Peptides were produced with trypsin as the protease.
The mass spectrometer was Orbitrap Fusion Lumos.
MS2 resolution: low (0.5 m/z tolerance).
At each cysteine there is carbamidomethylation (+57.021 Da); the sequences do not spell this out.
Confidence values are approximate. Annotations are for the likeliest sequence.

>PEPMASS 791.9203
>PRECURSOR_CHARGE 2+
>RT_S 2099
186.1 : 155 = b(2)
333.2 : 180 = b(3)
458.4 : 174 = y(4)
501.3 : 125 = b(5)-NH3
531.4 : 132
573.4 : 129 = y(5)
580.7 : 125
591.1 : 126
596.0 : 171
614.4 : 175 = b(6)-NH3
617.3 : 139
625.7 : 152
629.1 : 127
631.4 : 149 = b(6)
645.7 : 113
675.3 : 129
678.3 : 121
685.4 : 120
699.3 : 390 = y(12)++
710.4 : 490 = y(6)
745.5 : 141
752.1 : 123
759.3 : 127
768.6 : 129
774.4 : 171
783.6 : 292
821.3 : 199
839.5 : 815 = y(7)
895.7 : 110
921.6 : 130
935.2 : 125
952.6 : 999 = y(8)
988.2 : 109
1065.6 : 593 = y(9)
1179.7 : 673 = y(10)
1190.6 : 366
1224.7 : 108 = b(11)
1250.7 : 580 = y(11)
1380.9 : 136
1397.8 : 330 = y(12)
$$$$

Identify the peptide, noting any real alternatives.
- GQFANLIEHDVLAR	99%